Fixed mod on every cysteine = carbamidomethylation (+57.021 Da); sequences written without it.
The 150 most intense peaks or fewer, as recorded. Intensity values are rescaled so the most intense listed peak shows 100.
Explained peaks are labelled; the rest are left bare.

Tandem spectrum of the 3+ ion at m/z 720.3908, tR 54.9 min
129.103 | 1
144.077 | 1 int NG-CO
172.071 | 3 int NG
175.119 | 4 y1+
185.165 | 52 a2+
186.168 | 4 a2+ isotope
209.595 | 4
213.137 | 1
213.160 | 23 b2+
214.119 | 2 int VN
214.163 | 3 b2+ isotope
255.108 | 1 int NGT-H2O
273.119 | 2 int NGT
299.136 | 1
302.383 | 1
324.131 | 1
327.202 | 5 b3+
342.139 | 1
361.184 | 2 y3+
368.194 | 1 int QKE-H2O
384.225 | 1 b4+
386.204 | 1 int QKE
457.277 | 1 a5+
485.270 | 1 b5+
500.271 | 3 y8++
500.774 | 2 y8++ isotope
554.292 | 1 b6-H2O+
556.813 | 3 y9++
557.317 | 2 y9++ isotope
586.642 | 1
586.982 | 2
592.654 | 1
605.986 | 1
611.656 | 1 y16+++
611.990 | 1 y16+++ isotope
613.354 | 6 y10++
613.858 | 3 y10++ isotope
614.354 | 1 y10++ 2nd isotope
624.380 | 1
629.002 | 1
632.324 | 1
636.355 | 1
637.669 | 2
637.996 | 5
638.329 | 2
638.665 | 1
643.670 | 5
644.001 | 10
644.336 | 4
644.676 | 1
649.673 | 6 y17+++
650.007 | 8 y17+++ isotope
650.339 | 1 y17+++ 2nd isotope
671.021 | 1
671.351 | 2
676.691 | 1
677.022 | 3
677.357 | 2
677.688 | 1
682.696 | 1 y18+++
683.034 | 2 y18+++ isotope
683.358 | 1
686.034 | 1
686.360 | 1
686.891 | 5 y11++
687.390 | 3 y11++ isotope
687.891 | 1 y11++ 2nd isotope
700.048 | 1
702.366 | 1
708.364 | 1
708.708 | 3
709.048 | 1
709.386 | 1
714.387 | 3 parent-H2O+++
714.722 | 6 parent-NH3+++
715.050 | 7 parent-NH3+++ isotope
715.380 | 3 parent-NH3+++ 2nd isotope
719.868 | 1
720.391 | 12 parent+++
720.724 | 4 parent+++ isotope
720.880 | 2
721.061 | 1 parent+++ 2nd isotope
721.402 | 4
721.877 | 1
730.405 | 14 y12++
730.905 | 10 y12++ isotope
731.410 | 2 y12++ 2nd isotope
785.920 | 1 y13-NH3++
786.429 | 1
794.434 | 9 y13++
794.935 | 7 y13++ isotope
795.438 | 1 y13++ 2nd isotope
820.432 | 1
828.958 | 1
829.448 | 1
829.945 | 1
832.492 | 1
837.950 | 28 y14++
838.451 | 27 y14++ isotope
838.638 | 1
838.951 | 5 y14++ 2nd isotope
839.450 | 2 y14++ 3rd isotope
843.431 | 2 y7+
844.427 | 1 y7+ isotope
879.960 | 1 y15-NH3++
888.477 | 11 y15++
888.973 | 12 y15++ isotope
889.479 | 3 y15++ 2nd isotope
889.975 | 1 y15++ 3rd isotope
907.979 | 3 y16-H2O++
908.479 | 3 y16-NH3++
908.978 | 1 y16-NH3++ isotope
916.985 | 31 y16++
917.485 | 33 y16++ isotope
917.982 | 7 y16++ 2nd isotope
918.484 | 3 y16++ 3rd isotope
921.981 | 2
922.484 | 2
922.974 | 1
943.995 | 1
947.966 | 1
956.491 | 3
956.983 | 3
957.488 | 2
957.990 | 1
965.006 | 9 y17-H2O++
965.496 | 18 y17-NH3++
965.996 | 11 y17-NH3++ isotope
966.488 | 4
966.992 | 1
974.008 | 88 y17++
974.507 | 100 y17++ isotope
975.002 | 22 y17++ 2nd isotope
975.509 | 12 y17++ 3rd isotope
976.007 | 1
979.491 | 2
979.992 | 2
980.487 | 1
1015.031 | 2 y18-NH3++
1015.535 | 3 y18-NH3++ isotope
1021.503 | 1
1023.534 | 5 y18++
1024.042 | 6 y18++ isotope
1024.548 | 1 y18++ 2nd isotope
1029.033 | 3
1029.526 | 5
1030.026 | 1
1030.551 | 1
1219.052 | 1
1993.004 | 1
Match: LVNGTSQSFIIRPQKEGER
Probability: 99%
Matched intensity: 86%
Cleavages seen: 14 of 18
From protein: Focal adhesion kinase 1 (PTK2, Q05397)
Residues whose order the peaks leave open: P13-E16, G17-E18

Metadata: The sample analysed here came from Homo sapiens. Conditions of this sample: material: cultured breast cancer cells. Protease used: trypsin. Fragmentation by HCD.